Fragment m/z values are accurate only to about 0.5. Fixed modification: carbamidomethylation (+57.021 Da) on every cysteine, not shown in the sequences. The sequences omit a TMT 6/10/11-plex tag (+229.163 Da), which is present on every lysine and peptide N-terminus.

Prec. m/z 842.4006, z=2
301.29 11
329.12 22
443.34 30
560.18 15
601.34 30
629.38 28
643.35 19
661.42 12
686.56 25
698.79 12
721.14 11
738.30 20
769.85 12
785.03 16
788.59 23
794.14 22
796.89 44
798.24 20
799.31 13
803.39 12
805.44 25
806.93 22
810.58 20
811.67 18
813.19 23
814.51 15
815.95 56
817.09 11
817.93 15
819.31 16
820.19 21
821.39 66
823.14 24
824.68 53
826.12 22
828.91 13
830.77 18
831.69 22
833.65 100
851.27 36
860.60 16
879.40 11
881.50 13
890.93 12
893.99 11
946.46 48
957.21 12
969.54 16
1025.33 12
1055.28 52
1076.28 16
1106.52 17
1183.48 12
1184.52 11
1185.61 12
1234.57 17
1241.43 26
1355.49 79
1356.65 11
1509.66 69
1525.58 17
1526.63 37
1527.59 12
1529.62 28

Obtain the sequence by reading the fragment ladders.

The precursor at m/z 842.4006 with charge 2+ has a neutral mass of 1682.787 Da.

y series from the C-terminal end, starting value H2O + H+ (19.018):
y? 738.30: +719.28 = residues left unassigned
y? 851.27: +112.97 = L/I
y? 1055.28: +204.01 = a gap (could be F + G, or G + M(+15.99), in either order)
y? 1241.43: +186.15 = W
y? 1355.49: +114.06 = N
Gap from the last y ion to MH+: 328.30 = V with the terminal +229.16

b ions: N-terminus first, starting mass one proton (1.007):
b1 329.12: +328.11 = V with the terminal +229.16
b2 443.34: +114.22 = N
b3 629.38: +186.04 = W
b4 686.56: +57.18 = G
b6 946.46: +259.90 = a gap (could be E + M, or F + L/I, or L/I + M(+15.99), or P + Y, in either order)
b7 1106.52: +160.06 = C(+57.02)
b8 1234.57: +128.05 = Q
b10 1509.66: +275.09 = a gap (could be C(+57.02) + D, or F + Q, or M(+15.99) + Q, in either order)
Last b ion to MH+ minus water: 156.12 = R

Given the precursor mass, the b ion at 686.56 and the y ion at 851.27 break bonds that are 146.97 apart: F

Partial sequence: VNWGFLCQ[275.09]R. L stands for leucine or isoleucine, which have the same mass.

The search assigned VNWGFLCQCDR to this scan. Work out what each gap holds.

275.09 Da is C[+57.0215]D, whose residues add up to 275.058.
Peptide mass: 1682.786 Da (calculated).

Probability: 99%
Labelled peaks:
ion	m/z
y5	738.30
y6	851.27
y8	1055.28
y9	1241.43
y10	1355.49
b1	329.12
b2	443.34
b3	629.38
b4	686.56
b6	946.46
b7	1106.52
b8	1234.57
b10	1509.66
y4-H2O	560.18
y5-NH3	721.14
a1	301.29
a3	601.34
precursor-H2O++	833.65
y10 13C	1356.65